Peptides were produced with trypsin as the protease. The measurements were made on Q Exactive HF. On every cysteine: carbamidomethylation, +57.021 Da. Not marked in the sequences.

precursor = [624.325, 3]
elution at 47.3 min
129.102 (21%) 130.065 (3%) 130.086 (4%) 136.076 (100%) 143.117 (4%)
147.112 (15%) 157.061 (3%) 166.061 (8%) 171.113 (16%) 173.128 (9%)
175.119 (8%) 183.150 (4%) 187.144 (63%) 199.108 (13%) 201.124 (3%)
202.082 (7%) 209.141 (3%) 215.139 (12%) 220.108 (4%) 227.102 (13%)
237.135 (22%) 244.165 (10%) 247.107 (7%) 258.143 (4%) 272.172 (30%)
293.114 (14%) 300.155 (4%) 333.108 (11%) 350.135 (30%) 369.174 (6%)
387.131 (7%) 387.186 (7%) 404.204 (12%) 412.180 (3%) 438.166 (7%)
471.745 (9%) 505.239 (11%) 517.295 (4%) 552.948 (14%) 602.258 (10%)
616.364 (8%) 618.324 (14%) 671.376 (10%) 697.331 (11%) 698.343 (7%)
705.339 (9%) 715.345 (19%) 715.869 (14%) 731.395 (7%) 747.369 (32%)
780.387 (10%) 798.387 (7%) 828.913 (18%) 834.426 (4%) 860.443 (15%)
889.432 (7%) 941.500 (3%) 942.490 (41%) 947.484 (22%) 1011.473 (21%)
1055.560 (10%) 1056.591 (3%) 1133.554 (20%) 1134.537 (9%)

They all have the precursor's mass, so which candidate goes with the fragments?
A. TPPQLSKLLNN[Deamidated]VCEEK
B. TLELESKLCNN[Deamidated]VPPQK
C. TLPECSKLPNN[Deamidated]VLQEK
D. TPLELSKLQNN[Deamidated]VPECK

Selected: C, TLPECSKLPNN[Deamidated]VLQEK.

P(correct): 90%
Close rivals: TLPECSKLPN[Deamidated]NVLQEK: 5%
Peak assignments under the best match: 147.112 = y1; 517.295 = y4; 616.364 = y5; 731.395 = y6; 942.490 = y8; 471.745 = y8 2+; 1055.560 = y9; 715.869 = y12 2+; 780.387 = y13 2+; 828.913 = y14 2+; 552.948 = y14 3+; 215.139 = b2; 129.102 = y1-H2O; 130.086 = y1-NH3; 258.143 = y2-H2O; 387.186 = y3-NH3; 798.387 = b7-H2O; 187.144 = a2; 618.324 = parent-H2O 3+; 387.131 = int. PEC; 602.258 = int. PECSK; 715.345 = int. PECSKL